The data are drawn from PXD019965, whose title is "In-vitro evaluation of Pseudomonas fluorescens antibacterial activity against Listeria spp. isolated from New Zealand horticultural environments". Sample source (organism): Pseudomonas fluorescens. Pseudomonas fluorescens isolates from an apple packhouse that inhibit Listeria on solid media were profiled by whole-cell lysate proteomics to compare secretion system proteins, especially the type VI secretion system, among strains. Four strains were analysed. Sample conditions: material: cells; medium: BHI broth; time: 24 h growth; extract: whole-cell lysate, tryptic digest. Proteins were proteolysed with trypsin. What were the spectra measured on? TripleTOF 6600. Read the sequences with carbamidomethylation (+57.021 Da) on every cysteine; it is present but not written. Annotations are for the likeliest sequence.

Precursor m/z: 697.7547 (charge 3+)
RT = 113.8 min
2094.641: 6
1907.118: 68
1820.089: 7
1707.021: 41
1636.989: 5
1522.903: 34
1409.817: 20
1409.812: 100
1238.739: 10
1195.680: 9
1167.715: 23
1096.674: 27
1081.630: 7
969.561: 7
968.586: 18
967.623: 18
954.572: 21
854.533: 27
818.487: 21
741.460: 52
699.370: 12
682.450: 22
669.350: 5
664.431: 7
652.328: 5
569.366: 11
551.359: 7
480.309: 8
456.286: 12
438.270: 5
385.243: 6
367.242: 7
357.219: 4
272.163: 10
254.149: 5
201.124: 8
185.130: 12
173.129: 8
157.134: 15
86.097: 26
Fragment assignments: 86.10 [immonium L/I]; 157.13 [a2]; 173.13 [int. IS-CO]; 185.13 [b2]; 201.12 [int. IS]; 254.15 [b3-H2O]; 272.16 [b3]; 385.24 [b4]; 438.27 [b5-H2O]; 456.29 [b5]; 551.36 [b6-H2O]; 569.37 [b6]; 664.43 [b7-H2O]; 682.45 [b7]; 741.46 [y6]; 818.49 [y15++]; 854.53 [y7]; 967.62 [y8]; 1096.67 [y9]; 1167.72 [y10]; 1238.74 [y11]; 1409.81 [y13]; 1522.90 [y14]; 1707.02 [y16]; 1820.09 [y17]; 1907.12 [y18]
Interpretation: AISIALLGNAAEILPELVKR, 99%
Modifications: none
Chemical formula: C95H167N25O27
Calculated mass: 2090.2463 Da
Matched intensity: 81%
Backbone bonds with an ion: 12 of 19
Species: Pseudomonas fluorescens
Precursor neutral mass: 2090.242 Da
Residues the ladder does not order: A1-I2, G8-N9, P15-R20